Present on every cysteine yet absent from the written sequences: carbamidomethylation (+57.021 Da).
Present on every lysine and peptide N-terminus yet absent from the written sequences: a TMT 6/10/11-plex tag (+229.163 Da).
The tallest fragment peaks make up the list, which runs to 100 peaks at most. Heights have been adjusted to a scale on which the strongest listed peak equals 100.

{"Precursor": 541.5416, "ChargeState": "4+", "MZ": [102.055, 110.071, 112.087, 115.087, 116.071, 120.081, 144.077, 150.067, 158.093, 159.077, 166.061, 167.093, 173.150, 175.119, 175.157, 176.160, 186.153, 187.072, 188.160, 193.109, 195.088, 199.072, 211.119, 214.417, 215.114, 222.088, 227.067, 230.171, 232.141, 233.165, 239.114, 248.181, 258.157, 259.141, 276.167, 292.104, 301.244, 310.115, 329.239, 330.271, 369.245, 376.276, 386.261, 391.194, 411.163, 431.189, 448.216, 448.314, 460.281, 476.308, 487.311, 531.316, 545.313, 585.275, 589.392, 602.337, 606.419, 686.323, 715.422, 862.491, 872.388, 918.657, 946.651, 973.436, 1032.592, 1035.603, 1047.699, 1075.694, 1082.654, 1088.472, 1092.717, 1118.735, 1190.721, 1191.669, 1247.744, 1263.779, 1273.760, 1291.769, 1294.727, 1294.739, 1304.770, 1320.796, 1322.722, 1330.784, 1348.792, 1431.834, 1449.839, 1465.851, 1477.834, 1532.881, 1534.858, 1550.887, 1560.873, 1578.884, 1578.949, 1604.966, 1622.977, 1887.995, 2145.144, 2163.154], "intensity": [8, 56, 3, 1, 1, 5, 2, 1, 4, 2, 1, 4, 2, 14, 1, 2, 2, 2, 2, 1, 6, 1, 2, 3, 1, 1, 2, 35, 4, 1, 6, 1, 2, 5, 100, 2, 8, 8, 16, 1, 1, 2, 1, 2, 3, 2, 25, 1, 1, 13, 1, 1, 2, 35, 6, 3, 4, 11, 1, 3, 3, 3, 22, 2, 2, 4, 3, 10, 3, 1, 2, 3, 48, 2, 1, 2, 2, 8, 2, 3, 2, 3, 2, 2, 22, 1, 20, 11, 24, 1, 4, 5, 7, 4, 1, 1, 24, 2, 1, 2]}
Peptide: VFLKEDTGETHGDTR
Reliability: 99%
Modified residues: only the fixed ones | Precursor error: -0.0 ppm | Share of listed intensity explained: 83% | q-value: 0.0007 | Protein: Serum response factor-binding protein 1 (SRFBP1, Q8NEF9) | Taxon: Homo sapiens | Measured neutral mass: 2162.137 Da | Order not shown by the fragments: none
Identified fragments: 175.119 -> y1, 276.167 -> y2, 391.194 -> y3, 448.216 -> y4, 585.275 -> y5, 686.323 -> y6, 872.388 -> y8, 973.436 -> y9, 1088.472 -> y10, 329.239 -> b1, 476.308 -> b2, 589.392 -> b3, 946.651 -> b4, 1075.694 -> b5, 1190.721 -> b6, 1291.769 -> b7, 1348.792 -> b8, 1477.834 -> b9, 1578.884 -> b10, 1887.995 -> b13, 158.093 -> y1-NH3, 258.157 -> y2-H2O, 259.141 -> y2-NH3, 431.189 -> y4-NH3, 1273.760 -> b7-H2O, 1330.784 -> b8-H2O, 1560.873 -> b10-H2O, 301.244 -> a1, 448.314 -> a2, 918.657 -> a4, 1047.699 -> a5, 1263.779 -> a7, 1320.796 -> a8, 1449.839 -> a9, 1550.887 -> a10, 2163.154 -> parent, 159.077 -> int TG, 167.093 -> int HG-CO, 187.072 -> int GE, 195.088 -> int HG, 211.119 -> int TH-CO, 239.114 -> int TH, 310.115 -> int HGD, 411.163 -> int THGD, 487.311 -> int KE, 602.337 -> int KED, 715.422 -> int LKED, 102.055 -> immonium E, 110.071 -> immonium H, 112.087 -> immonium R-NH3, 120.081 -> immonium F, 230.171 -> intact tag

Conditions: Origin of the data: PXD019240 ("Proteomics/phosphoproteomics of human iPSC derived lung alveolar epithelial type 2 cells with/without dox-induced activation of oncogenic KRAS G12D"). The sample was taken from Homo sapiens. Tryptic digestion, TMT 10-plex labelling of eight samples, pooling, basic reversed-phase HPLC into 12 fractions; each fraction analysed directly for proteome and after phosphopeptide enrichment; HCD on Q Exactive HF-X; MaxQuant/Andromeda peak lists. Conditions of this sample: strain: iPSC line with NKX2-1 GFP and SFTPC tdTomato reporters; material: iPSC-derived alveolar epithelial type 2 cells; genotype: doxycycline-inducible KRAS G12D in AAVS1; extract: whole proteome; tmt mix: doxycycline vs vehicle. The peptides result from digestion with trypsin. Measurements were performed with Q Exactive HF-X as the instrument. Charge deconvolution was applied to those fragments whose charge was readable.